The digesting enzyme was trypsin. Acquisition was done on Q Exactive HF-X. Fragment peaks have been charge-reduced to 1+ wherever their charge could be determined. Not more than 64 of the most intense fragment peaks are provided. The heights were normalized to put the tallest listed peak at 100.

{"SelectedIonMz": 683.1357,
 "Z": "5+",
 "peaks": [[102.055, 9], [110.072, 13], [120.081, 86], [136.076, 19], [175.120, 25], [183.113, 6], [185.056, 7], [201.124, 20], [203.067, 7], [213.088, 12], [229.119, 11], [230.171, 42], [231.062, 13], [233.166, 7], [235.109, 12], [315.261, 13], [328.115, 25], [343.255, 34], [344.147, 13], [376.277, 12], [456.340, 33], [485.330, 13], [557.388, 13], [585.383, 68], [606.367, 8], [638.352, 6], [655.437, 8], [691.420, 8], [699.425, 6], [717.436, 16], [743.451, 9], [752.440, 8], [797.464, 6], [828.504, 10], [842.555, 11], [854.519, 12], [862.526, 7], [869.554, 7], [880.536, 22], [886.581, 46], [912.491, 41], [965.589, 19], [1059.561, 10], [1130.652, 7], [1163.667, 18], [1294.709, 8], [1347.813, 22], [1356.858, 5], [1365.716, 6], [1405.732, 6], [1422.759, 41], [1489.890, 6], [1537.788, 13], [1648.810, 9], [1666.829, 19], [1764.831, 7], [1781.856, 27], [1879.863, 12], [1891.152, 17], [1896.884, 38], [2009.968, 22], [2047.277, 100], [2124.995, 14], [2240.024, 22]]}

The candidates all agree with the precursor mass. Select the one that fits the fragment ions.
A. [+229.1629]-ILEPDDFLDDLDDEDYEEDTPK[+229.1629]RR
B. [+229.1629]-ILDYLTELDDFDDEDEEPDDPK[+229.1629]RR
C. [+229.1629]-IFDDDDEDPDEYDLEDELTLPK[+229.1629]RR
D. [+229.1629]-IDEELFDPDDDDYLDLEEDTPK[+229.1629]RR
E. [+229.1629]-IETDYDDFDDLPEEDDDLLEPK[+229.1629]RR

Best fit: A
Ion types: b and y; matched: 17 for A, 3 for B, 2 for C, 4 for D and 2 for E.

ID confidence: confident
Peak labels:
102.055  Imm-E
120.081  Imm-F
136.076  Imm-Y
175.120  y1
201.124  internal LD-28
203.067  internal DD-28
213.088  internal PD
229.119  internal LD
230.171  whole tag
231.062  internal DD
315.261  a1
328.115  internal PDD
343.255  b1
344.147  internal LDD
456.340  b2
557.388  a3
585.383  b3
797.464  b5
869.554  y5-17
886.581  y5
912.491  b6
1059.561  b7
1130.652  y7
1405.732  y9-17
1422.759  y9
1537.788  y10
1648.810  y11-18
1666.829  y11
1764.831  y12-17
1781.856  y12
1879.863  y13-17
1896.884  y13
2009.968  y14
2124.995  y15
2240.024  y16